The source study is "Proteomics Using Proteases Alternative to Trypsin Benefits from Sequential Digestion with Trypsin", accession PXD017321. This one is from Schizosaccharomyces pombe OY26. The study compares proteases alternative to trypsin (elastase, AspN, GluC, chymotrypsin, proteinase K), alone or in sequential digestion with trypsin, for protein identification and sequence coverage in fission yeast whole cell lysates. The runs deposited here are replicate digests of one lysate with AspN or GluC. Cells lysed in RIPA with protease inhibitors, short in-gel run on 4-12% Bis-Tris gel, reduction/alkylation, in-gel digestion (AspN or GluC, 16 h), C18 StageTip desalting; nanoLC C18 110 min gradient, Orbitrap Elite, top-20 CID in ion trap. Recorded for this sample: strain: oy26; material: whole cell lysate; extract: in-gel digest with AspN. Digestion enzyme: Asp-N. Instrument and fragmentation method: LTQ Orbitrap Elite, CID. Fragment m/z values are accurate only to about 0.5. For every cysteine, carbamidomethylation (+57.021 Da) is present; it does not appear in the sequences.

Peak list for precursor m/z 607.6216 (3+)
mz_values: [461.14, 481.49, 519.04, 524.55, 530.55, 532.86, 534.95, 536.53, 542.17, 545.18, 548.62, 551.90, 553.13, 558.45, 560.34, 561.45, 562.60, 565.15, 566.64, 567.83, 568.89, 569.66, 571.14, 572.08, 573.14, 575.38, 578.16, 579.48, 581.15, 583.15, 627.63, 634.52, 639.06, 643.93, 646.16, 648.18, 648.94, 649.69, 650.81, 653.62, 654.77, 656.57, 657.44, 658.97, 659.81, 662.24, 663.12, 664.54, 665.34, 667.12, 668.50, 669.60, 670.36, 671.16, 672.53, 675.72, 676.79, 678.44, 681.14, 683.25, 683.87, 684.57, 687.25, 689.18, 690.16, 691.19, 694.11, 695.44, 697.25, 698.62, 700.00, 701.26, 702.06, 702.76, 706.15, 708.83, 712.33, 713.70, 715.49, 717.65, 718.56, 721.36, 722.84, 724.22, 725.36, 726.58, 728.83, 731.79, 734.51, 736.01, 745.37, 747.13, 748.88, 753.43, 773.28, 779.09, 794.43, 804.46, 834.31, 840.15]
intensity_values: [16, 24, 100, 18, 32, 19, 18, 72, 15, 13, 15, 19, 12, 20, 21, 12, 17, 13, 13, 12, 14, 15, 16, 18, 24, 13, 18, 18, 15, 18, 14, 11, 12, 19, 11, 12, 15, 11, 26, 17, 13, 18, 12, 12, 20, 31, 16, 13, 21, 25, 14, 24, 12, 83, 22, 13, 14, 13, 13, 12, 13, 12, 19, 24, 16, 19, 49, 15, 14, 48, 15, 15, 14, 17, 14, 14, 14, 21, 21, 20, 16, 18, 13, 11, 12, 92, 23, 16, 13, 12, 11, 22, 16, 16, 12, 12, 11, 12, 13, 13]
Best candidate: DVHEPFVYNHFRNF, 70%
Observed mass: 1819.843 Da
Labelled peaks: 671.16 y10 2+, 536.53 y12 3+, 834.31 y6, 725.36 b6